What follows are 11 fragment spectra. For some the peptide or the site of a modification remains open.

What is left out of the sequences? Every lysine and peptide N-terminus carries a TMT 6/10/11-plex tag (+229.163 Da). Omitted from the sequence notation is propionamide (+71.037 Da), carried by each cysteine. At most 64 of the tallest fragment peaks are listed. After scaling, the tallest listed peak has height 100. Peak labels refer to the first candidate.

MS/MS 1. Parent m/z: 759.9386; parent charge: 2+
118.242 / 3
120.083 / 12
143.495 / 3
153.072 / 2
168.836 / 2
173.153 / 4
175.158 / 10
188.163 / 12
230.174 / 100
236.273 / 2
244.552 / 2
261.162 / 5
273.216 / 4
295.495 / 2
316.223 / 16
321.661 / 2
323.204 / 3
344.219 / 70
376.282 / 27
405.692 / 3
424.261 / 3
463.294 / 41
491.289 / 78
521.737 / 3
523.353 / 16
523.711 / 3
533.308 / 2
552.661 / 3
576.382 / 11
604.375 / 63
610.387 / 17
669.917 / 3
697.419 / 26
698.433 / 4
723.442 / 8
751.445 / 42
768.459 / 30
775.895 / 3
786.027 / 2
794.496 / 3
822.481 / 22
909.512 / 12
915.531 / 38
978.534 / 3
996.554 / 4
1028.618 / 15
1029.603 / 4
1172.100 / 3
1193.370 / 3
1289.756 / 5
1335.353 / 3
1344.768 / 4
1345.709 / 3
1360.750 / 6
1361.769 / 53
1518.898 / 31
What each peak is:
- 376.282: y1 +K
- 523.353: y2 +F
- 610.387: y3 +S
- 697.419: y4 +S
- 768.459: y5 +A
- 915.531: y6 +F
- 1028.618: y7 +L
- 344.219: b1 +N
- 491.289: b2 +F
- 604.375: b3 +L
- 751.445: b4 +F
- 822.481: b5 +A
- 909.512: b6 +S
- 996.554: b7 +S
- 978.534: b7-H2O
- 316.223: a1
- 463.294: a2
- 576.382: a3
- 1518.898: p
- 261.162: int FL
- 120.083: F immonium
- 230.174: intact tag
Peptide: NFLFASSFK
Confidence in the match: 99%
Monoisotopic mass: 1517.8648 Da
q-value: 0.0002
Protein match: Leucine-rich glioma-inactivated protein 1 (Lgi1, Q9JIA1)
Order taken from the database: none

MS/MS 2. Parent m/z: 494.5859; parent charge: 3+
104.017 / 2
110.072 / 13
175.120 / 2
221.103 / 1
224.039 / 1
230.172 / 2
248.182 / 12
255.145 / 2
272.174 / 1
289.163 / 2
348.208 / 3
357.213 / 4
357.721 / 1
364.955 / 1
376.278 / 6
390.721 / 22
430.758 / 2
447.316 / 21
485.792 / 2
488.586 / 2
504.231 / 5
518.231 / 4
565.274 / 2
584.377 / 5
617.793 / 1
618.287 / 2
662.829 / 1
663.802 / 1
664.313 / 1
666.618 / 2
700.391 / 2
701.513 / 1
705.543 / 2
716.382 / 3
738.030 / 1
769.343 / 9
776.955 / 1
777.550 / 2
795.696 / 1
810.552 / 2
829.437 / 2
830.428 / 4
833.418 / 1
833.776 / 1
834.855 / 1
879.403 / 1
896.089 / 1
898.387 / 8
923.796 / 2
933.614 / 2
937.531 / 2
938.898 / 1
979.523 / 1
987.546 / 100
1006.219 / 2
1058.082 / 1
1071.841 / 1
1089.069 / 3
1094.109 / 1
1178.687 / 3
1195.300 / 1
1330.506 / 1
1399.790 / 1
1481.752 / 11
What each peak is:
- 376.278: y1 +K
- 447.316: y2 +A
- 584.377: y3 +H
- 357.213: y4(2+) +E
- 769.343: b4
- 898.387: b5 +E
- 518.231: b6(2+) +H
- 348.208: y4-H2O(2+)
- 488.586: p-H2O(3+)
- 1481.752: p
- 110.072: H immonium
- 230.172: intact tag
Peptide: CSYDEHAK
Confidence in the match: 90%
Monoisotopic mass: 1480.7386 Da
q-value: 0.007
Protein match: Albumin (Alb, P07724)
Order taken from the database: C1-D4

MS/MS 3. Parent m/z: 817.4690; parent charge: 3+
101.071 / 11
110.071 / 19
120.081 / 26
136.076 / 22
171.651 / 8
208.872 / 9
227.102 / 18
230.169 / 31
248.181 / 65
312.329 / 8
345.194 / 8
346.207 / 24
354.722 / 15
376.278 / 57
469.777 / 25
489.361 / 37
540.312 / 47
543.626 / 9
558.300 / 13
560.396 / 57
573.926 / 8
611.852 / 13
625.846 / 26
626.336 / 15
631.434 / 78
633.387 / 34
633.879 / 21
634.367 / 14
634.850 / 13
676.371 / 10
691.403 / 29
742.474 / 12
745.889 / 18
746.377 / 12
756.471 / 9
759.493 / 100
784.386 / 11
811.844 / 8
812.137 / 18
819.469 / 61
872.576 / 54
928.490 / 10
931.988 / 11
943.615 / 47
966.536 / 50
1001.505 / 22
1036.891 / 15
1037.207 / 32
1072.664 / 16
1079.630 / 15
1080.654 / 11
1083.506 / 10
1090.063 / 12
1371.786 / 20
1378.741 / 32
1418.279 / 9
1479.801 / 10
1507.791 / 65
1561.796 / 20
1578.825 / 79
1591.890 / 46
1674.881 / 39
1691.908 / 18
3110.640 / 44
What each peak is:
- 376.278: y1 +K
- 489.361: y2 +I
- 560.396: y3 +A
- 631.434: y4 +A
- 759.493: y5 +Q
- 872.576: y6 +I
- 943.615: y7 +A
- 1072.664: y8 +E
- 1371.786: y11 +GNQ
- 691.403: b5
- 346.207: b5(2+)
- 819.469: b6 +Q
- 966.536: b7 +F
- 1079.630: b8 +L
- 540.312: b8(2+)
- 625.846: b10(2+) +GN
- 1378.741: b11 +Q
- 1507.791: b12 +E
- 1578.825: b13 +A
- 1691.908: b14 +I
- 742.474: y5-NH3
- 745.889: b12-NH3(2+)
- 1561.796: b13-NH3
- 1674.881: b14-NH3
- 1479.801: a12
- 101.071: Q immonium
- 110.071: H immonium
- 120.081: F immonium
- 230.169: intact tag
Peptide: AVGPHQFLGNQEAIQAAIK
Confidence in the match: 99%
Monoisotopic mass: 2449.3847 Da
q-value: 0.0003
Protein match: Bisphosphoglycerate mutase (Bpgm, P15327)
Order taken from the database: A1-H5, G9-N10

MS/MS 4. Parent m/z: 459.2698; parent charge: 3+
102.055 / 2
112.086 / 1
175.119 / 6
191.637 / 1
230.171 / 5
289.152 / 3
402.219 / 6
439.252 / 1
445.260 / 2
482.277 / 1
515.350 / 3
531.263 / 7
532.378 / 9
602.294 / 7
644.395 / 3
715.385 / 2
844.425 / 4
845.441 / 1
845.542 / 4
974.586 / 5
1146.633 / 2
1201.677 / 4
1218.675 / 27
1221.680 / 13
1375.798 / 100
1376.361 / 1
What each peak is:
- 175.119: y1 +R
- 532.378: y2 +K
- 845.542: y5 +ALE
- 974.586: y6 +E
- 402.219: b2 +GD
- 531.263: b3 +E
- 602.294: b4 +A
- 715.385: b5 +L
- 844.425: b6 +E
- 1201.677: b7 +K
- 515.350: y2-NH3
- 644.395: y3-NH3
- 1375.798: p
- 102.055: E immonium
- 112.086: R-NH3 immonium
- 230.171: intact tag
Peptide: GDEALEKR
Confidence in the match: 99%
Monoisotopic mass: 1374.7873 Da
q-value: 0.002
Protein match: Phosphoserine aminotransferase (Psat1, Q99K85)
Order taken from the database: G1-D2

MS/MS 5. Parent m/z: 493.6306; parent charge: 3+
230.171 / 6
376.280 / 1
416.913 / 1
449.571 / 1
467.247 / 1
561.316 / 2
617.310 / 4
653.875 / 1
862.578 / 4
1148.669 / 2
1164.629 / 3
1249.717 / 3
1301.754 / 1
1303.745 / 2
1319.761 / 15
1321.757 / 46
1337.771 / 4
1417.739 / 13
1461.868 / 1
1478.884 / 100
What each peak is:
- 376.280: y1 +K
- 862.578: y3 +EK
- 1148.669: y6 +GND
- 617.310: b4
- 1478.884: p
- 230.171: intact tag
Peptide: TGNDEKK
Confidence in the match: 90%
Monoisotopic mass: 1477.8709 Da
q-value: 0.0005
Protein match: Microtubule-associated protein tau (Mapt, P10637)
Order taken from the database: G2-D4, E5-K6

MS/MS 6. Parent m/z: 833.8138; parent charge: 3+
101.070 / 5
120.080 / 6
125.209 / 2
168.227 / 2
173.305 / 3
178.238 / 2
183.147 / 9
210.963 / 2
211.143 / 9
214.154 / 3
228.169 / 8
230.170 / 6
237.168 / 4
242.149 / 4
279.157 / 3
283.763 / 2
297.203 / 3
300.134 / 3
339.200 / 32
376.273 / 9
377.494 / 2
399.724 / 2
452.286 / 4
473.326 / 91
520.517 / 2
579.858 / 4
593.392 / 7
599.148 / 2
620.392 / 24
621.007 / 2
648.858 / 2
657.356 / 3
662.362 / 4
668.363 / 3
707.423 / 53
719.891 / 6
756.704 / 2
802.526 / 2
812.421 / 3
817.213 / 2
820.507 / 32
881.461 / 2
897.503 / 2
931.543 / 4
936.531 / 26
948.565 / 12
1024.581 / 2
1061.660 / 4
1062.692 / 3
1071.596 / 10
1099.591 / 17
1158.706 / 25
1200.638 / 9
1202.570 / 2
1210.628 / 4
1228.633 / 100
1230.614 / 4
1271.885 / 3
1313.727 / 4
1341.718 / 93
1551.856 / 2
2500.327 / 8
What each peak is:
- 376.273: y1 +K
- 473.326: y2 +P
- 237.168: y2(2+)
- 620.392: y3 +F
- 707.423: y4 +S
- 820.507: y5 +L
- 948.565: y6 +Q
- 1061.660: y7 +L
- 1158.706: y8 +P
- 579.858: y8(2+)
- 593.392: b3 +ILH
- 297.203: b3(2+)
- 936.531: b6 +IDD
- 1099.591: b7 +Y
- 1228.633: b8 +E
- 1341.718: b9 +L
- 719.891: b10(2+) +P
- 1551.856: b11 +L
- 931.543: y6-NH3
- 1210.628: b8-H2O
- 662.362: b9-H2O(2+)
- 1071.596: a7
- 1200.638: a8
- 1313.727: a9
- 183.147: int LP-CO
- 211.143: int LP
- 214.154: int LQ-CO
- 242.149: int LQ
- 339.200: int PLQ
- 452.286: int LPLQ
- 101.070: Q immonium
- 120.080: F immonium
- 230.170: intact tag
Peptide: ILHIDDYELPLQLSFPK
Confidence in the match: 99%
Monoisotopic mass: 2498.4190 Da
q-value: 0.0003
Protein match: Inactive dipeptidyl peptidase 10 (Dpp10, Q6NXK7)
Order taken from the database: I1-H3, I4-D6

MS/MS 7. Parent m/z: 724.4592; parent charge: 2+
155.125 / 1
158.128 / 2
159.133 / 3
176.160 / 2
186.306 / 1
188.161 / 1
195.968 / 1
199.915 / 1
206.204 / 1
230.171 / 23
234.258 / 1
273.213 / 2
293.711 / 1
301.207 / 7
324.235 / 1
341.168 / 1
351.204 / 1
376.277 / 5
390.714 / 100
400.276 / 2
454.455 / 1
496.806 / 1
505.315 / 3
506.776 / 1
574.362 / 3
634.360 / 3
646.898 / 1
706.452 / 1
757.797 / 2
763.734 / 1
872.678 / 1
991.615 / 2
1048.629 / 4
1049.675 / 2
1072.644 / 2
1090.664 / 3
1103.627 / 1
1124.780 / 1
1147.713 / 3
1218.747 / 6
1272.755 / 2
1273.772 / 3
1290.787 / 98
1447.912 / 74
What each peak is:
- 376.277: y1 +K
- 505.315: y2 +E
- 634.360: y3 +E
- 991.615: y4 +K
- 1048.629: y5 +G
- 1147.713: y6 +V
- 574.362: y6(2+)
- 301.207: b1 +A
- 400.276: b2 +V
- 1072.644: b6
- 273.213: a1
- 1447.912: p
- 230.171: intact tag
Peptide: AVGKEEK
Confidence in the match: 90%
Monoisotopic mass: 1446.9015 Da
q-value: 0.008
Protein match: Microtubule-associated protein 1A (Map1a, Q9QYR6)
Order taken from the database: none

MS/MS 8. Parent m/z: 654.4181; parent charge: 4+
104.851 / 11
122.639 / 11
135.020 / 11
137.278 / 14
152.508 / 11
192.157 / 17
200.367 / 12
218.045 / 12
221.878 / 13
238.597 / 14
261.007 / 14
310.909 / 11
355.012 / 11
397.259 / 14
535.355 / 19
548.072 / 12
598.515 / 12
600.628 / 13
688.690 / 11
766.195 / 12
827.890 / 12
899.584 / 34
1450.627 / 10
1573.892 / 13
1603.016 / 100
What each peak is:
- 1603.016: y10
- 899.584: b7
Peptide: SLVTVLGIPQKPIITGYK
Confidence in the match: 60%

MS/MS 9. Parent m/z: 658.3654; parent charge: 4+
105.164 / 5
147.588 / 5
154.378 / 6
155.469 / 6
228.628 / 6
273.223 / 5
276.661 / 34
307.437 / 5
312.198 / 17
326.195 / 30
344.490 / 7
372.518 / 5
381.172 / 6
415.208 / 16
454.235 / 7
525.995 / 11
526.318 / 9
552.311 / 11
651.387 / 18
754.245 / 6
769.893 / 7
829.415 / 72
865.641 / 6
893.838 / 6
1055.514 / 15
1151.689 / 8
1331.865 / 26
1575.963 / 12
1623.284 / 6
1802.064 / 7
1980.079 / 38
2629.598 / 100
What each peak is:
- 829.415: y7
- 415.208: y7(2+)
- 1055.514: y9 +PE
- 1980.079: y15
- 552.311: b3 +AHN
- 276.661: b3(2+)
- 651.387: b4 +V
- 326.195: b4(2+)
- 1331.865: b8
- 1575.963: b10 +PM(ox)
- 525.995: b10(3+)
- 1802.064: b12 +PE
Peptide: AHNVPLKLPM(ox)PEPGELEER
Confidence in the match: 90%
Monoisotopic mass: 2629.4304 Da
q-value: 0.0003
Protein match: Formin-like protein 2 (Fmnl2, A2APV2)
Order taken from the database: A1-N3, P5-L8, P9-M10, P11-E12, P13-R19

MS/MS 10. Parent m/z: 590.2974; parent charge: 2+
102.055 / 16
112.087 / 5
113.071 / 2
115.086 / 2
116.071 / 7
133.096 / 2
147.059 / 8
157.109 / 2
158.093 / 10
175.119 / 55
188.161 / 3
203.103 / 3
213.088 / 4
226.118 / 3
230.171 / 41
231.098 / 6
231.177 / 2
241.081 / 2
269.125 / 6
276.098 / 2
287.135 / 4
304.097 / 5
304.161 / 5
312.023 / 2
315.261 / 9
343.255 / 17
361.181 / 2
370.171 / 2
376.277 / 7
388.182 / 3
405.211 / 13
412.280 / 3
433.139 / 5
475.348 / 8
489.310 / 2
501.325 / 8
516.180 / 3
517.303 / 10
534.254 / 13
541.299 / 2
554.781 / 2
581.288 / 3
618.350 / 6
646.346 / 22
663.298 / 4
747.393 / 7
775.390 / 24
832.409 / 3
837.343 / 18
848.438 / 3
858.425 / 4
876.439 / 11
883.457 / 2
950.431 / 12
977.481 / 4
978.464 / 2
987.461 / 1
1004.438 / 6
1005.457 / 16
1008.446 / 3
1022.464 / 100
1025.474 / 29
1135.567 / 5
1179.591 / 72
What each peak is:
- 175.119: y1 +R
- 304.161: y2 +E
- 405.211: y3 +T
- 534.254: y4 +E
- 663.298: y5 +E
- 837.343: y6 +C
- 343.255: b1 +L
- 517.303: b2 +C
- 646.346: b3 +E
- 775.390: b4 +E
- 876.439: b5 +T
- 157.109: y1-H2O
- 158.093: y1-NH3
- 287.135: y2-NH3
- 388.182: y3-NH3
- 858.425: b5-H2O
- 987.461: b6-H2O
- 315.261: a1
- 489.310: a2
- 618.350: a3
- 747.393: a4
- 848.438: a5
- 581.288: p-H2O(2+)
- 1179.591: p
- 433.139: int CEE
- 102.055: E immonium
- 112.087: R-NH3 immonium
- 230.171: intact tag
Peptide: LCEETER
Confidence in the match: 99%
Monoisotopic mass: 1178.5804 Da
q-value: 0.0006
Protein match: Dynamin-3 (Dnm3, Q8BZ98)
Order taken from the database: none

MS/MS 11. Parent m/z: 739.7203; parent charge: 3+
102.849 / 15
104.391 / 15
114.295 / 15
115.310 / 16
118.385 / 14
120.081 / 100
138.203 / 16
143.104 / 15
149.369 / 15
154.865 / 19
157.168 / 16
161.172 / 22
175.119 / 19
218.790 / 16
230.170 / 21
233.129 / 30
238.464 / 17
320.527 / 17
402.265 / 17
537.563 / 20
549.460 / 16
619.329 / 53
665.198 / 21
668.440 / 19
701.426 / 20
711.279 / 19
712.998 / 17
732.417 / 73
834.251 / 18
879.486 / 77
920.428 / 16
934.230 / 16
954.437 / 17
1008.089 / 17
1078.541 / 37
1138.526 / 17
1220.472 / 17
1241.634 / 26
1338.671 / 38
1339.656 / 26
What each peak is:
- 175.119: y1 +R
- 701.426: y6
- 1078.541: y9 +DDF
- 1241.634: y10 +Y
- 1338.671: y11 +P
- 619.329: b3 +EM(ox)L
- 732.417: b4 +L
- 879.486: b5 +F
- 120.081: F immonium
- 230.170: intact tag
Peptide: EM(ox)LLFPYDDFQTAILR
Confidence in the match: 90%
Monoisotopic mass: 2216.1390 Da
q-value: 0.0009
Protein match: Dedicator of cytokinesis protein 9 (Dock9, Q8BIK4)
Order taken from the database: E1-L3, D8-F10, Q11-L15

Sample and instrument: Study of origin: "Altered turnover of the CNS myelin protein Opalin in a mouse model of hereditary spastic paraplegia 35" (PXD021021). Material from Mus musculus was analysed. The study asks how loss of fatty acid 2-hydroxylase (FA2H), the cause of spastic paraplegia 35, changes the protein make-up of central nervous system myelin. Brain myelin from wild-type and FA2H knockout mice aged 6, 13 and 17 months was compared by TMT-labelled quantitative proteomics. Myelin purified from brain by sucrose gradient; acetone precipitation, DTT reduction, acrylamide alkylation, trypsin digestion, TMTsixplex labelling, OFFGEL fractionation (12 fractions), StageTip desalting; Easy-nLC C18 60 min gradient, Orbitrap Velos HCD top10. Protein digestion was performed with trypsin. Spectra were acquired on LTQ Orbitrap Velos. Fragments with a clear isotope pattern were recalculated as singly charged ions.